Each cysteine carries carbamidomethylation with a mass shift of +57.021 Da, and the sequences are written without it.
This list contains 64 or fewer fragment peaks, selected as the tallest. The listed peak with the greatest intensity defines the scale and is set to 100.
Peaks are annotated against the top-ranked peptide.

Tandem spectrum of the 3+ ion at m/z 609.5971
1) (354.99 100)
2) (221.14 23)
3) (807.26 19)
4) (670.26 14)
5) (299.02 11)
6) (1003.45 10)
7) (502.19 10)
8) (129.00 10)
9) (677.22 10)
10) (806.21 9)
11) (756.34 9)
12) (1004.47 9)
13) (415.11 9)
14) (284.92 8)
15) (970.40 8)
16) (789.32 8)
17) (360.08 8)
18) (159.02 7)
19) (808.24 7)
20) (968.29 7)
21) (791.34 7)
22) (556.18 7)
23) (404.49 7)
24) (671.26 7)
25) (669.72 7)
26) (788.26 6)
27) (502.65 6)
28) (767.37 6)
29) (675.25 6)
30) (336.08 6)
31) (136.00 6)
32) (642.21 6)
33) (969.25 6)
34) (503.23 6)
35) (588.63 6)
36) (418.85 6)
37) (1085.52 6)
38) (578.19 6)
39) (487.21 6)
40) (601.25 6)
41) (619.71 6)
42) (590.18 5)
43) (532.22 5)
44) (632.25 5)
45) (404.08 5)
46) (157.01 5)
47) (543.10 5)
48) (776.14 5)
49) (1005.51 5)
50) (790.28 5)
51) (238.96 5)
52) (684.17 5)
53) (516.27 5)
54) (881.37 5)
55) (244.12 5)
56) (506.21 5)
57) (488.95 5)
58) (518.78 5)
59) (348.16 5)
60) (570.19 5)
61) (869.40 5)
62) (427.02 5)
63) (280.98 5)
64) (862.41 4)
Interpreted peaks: 556.18 y_4, 670.26 y_5 +N, 807.26 y_6 +H, 1003.45 y_8 +PV, 502.19 y_8^2, 669.72 y_11^2 +YGD, 791.34 y_13^2 +DQ, 159.02 b_2 +TG, 354.99 b_7^2, 789.32 y_6-18, 806.21 b_8-18, 136.00 imm Y, 671.26 y_5 M+1, 808.24 y_6 M+1
Interpretation: TGSDQYGDPVHNSMYR
Certainty: firm
Monoisotopic mass: 1825.7690 Da
Error: +0.3 ppm
Bond coverage: 8 of 15
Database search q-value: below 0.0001
Protein match: Trimethylamine monooxygenase (Tery_0516, Q118V5)

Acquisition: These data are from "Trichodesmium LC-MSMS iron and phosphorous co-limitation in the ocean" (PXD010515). The sample was prepared from Trichodesmium erythraeum IMS101. Sample conditions: strain: IMS101. The digest was prepared with trypsin. Which instrument? Orbitrap Fusion. Fragment tolerance: 0.5 m/z.